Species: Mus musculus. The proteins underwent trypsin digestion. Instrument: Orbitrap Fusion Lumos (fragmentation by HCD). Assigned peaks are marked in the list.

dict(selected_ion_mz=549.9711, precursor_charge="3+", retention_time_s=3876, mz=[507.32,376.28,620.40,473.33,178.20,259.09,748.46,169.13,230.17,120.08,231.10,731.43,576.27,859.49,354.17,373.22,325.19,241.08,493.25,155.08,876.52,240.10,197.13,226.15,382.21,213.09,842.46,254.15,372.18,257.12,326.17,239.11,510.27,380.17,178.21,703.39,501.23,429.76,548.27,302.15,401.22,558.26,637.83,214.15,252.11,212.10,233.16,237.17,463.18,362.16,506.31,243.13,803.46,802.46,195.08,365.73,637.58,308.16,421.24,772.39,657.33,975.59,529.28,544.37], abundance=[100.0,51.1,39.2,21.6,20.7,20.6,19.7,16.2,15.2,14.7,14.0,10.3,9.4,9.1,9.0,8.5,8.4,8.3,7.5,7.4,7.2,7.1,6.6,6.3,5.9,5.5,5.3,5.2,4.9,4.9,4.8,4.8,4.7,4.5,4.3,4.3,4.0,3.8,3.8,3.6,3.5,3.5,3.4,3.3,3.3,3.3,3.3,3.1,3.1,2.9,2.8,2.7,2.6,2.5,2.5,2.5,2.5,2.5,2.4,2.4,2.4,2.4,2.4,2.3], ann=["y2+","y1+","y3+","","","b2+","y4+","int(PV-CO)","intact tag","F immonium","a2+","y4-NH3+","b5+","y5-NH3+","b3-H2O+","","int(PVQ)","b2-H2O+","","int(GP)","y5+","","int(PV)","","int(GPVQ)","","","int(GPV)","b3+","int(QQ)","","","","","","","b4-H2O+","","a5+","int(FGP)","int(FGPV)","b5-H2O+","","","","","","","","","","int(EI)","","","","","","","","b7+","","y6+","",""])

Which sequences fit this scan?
{"EEIFGPVQQIMK[TMT6plex]": "near certain"}

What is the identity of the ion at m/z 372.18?
Assignment for m/z 372.18: b3+, i.e. the first 3 residues (EEI), charge 1+.